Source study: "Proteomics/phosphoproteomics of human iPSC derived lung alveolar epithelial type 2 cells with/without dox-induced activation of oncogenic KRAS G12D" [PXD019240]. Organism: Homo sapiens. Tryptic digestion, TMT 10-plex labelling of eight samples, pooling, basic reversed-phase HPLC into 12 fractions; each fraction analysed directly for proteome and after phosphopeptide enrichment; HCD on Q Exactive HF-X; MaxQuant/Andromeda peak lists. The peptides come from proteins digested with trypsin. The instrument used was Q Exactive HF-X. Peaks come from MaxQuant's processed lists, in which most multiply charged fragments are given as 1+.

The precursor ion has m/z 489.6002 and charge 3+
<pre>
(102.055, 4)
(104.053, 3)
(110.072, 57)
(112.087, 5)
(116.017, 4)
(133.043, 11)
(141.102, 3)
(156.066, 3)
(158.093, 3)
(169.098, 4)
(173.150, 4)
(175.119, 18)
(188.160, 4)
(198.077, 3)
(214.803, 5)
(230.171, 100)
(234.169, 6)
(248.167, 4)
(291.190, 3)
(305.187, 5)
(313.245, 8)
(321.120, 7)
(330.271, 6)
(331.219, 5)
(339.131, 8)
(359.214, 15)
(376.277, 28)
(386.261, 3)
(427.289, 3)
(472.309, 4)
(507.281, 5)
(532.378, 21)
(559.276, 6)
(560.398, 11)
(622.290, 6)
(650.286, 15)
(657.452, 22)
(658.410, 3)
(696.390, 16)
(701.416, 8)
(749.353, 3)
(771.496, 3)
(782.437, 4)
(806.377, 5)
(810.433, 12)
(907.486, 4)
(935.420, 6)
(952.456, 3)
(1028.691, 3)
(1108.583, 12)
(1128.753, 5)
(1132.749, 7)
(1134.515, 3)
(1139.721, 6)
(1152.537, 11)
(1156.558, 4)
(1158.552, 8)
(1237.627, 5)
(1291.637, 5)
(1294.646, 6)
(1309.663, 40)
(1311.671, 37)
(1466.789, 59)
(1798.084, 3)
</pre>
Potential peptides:
1) (tmt)-EMC(cam)VGEK(tmt)R (99%)
Molecular formula: C55[13C]8H109N15[15N]2O18S2
Calculated mass: 1465.7787 Da
Intensity explained: 42%
Bonds covered: 6 of 7
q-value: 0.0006
Neutral mass: 1465.779 Da
Interpreted peaks: 175.119 = y1; 532.378 = y2; 1108.583 = y7; 359.214 = b1; 650.286 = b3; 749.353 = b4; 806.377 = b5; 935.420 = b6; 158.093 = y1-NH3; 701.416 = y4-NH3; 622.290 = a3; 1466.789 = precursor; 102.055 = Imm-E; 104.053 = Imm-M; 112.087 = Imm-R-NH3; 133.043 = Imm-C(cam); 230.171 = cleaved tag